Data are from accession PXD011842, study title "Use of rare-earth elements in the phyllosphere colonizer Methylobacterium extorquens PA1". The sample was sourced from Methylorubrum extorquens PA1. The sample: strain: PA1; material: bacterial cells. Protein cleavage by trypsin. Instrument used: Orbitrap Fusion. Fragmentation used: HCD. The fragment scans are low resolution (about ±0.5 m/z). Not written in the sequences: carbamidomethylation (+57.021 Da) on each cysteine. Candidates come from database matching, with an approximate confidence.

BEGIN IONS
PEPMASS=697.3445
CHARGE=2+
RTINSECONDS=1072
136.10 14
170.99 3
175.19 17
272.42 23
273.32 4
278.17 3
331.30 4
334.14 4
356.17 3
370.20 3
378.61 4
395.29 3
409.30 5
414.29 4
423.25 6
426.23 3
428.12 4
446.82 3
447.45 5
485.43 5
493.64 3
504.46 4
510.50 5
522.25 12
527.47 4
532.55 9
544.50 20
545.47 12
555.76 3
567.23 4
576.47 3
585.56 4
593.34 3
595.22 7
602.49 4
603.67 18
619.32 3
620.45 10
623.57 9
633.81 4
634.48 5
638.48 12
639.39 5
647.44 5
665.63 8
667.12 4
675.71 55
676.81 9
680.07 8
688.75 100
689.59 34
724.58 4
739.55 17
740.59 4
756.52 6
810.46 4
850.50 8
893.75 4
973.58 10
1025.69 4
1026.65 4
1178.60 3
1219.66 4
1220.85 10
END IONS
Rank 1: TSYGGTAPDNVRR
Probability correct: 0.99
Theoretical neutral mass: 1392.6746 Da; From protein: Argininosuccinate lyase (argH, A9W714); Species: Methylorubrum extorquens; Precursor neutral mass: 1392.674 Da; Residues whose order the peaks leave open: T1-S2, G5-T6, P8-D9, N10-V11
Annotated peaks: {"y1": 175.19, "y2": 331.30, "y4": 544.50, "y6": 756.52, "y10^2": 522.25, "y11^2": 603.67, "b4": 409.30, "b6": 567.23, "b7": 638.48, "b9": 850.50, "b12": 1219.66, "y4-NH3": 527.47, "y6-NH3": 739.55, "y7-NH3": 810.46, "y10-NH3": 1025.69, "b7-H2O": 620.45, "precursor-H2O^2": 688.75, "immonium Y": 136.10, "b7 13C": 639.39, "y6-NH3 13C": 740.59}